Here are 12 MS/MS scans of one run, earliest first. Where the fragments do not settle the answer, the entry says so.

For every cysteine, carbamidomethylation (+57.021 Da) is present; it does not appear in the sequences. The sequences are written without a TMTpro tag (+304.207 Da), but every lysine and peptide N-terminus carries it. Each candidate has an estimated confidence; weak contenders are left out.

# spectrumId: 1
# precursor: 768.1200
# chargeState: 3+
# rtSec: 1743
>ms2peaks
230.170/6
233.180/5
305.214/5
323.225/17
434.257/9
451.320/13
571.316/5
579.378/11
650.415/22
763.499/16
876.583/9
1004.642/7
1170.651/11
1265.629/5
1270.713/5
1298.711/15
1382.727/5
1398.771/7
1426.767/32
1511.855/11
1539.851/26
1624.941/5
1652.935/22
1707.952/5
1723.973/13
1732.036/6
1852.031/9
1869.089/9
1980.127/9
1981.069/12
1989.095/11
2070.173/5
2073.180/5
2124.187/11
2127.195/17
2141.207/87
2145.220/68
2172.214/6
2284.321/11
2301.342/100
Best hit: none found

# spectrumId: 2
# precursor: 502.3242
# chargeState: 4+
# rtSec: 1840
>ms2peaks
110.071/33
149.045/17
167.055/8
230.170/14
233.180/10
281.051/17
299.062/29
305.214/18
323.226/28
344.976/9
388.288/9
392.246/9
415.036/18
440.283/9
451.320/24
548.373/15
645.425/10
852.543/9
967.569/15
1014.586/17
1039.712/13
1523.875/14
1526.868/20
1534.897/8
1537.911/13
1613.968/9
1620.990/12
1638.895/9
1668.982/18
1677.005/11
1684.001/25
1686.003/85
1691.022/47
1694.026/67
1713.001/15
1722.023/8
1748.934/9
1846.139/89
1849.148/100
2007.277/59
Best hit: KDDKVGK, 50%
Annotated peaks: intact tag 305.214, y1 451.320, b2 852.543, b3 967.569, y4 1039.712

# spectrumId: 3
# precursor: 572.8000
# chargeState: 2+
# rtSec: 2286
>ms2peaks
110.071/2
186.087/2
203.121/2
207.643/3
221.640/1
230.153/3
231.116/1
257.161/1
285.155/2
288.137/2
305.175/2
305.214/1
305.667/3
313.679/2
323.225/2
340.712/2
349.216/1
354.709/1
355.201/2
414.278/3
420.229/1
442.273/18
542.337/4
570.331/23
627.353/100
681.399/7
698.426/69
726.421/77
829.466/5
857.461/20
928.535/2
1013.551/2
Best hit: unknown

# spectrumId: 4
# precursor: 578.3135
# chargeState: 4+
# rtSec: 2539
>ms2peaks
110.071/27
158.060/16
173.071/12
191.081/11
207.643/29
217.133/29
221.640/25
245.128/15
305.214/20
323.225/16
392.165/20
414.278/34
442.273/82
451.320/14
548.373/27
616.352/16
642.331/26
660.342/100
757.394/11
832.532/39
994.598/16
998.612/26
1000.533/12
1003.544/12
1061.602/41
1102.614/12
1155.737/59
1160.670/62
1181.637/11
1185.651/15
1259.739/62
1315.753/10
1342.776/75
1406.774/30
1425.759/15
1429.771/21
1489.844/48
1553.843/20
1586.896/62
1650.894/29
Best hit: not identified

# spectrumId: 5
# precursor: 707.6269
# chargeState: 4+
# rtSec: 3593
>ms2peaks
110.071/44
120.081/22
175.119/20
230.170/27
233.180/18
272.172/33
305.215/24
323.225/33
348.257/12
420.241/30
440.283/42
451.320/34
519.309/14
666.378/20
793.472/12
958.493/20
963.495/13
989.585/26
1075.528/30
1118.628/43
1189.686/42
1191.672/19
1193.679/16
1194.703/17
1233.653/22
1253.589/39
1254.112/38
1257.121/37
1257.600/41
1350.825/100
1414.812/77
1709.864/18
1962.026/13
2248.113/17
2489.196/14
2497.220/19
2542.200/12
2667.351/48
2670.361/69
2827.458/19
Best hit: not identified

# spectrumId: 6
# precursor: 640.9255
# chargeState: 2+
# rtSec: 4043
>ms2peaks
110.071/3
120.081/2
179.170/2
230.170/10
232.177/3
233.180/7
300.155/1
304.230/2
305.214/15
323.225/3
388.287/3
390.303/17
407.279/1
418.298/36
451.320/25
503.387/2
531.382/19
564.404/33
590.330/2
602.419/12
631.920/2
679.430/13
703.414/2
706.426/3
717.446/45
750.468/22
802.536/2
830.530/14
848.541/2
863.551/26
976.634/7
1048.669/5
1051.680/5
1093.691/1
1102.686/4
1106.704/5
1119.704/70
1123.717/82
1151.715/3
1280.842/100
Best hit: unassigned

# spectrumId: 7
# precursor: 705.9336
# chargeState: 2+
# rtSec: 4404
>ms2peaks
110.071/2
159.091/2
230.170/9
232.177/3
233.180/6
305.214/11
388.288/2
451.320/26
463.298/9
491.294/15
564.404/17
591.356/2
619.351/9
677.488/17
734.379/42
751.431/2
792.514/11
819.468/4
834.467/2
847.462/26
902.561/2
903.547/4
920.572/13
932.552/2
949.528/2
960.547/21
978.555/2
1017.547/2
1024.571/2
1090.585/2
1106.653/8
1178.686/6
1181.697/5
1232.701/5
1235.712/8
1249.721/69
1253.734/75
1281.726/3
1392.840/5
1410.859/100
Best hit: WDAGILK, 40%
Annotated peaks: imm W 159.091, intact tag 305.214, y1 451.320, a1 463.298, b1 491.294, y2 564.404, y3 677.488, b4 734.379, a5 819.468, b5 847.462, y6-H2O 902.561, y6-NH3 903.547, y6 920.572, a6 932.552, b6 960.547, precursor 1410.859

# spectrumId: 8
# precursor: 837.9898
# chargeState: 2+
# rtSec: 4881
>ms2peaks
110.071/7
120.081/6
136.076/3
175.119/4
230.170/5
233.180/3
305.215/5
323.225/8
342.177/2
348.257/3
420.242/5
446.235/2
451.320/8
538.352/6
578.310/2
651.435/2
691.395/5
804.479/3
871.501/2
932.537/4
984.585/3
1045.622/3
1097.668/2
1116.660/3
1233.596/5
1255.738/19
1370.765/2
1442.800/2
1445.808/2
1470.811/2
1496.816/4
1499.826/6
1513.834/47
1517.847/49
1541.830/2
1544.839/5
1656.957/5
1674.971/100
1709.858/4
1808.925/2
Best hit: not identified

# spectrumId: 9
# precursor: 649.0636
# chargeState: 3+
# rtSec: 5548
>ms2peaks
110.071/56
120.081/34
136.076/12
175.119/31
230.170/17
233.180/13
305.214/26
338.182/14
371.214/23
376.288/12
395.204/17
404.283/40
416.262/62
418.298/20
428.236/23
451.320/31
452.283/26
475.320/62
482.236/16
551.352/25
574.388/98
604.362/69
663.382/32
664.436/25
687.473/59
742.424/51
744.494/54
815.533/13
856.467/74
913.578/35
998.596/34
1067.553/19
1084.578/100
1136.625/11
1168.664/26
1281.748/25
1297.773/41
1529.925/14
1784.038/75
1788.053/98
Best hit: no confident match

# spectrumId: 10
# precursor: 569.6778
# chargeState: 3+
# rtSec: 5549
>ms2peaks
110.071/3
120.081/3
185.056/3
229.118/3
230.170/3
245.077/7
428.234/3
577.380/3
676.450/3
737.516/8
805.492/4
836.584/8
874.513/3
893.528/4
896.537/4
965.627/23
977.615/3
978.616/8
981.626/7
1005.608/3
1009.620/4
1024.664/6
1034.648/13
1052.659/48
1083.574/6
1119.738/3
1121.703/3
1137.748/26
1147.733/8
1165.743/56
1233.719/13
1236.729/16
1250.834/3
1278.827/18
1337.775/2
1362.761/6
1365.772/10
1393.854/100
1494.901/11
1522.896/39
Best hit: no reliable match

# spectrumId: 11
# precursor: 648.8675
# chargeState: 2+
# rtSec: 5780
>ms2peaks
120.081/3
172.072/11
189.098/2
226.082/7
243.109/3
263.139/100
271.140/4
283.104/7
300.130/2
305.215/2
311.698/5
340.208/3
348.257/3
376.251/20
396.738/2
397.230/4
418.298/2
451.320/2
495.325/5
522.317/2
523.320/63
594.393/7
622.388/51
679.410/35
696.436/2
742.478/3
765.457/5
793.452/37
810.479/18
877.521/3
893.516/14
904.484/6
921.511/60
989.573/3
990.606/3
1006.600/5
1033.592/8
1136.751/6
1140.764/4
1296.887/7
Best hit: unidentified

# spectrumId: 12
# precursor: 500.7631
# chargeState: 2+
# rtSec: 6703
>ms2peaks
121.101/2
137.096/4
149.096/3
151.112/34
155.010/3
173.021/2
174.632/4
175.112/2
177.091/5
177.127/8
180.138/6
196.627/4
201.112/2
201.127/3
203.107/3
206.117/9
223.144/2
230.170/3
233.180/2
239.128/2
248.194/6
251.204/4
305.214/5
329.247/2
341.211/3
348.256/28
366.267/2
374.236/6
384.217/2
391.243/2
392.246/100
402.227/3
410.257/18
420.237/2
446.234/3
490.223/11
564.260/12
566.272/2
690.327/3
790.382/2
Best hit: no reliable match

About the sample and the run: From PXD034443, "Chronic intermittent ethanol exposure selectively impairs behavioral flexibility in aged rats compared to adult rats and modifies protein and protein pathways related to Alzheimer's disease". The sample under study is from Rattus norvegicus. Conditions of this sample: material: hippocampus; time: aged (70 weeks old at start); tmt mix: ethanol gavage and water gavage rats; fraction: 11. Digested with trypsin. Run on Q Exactive HF.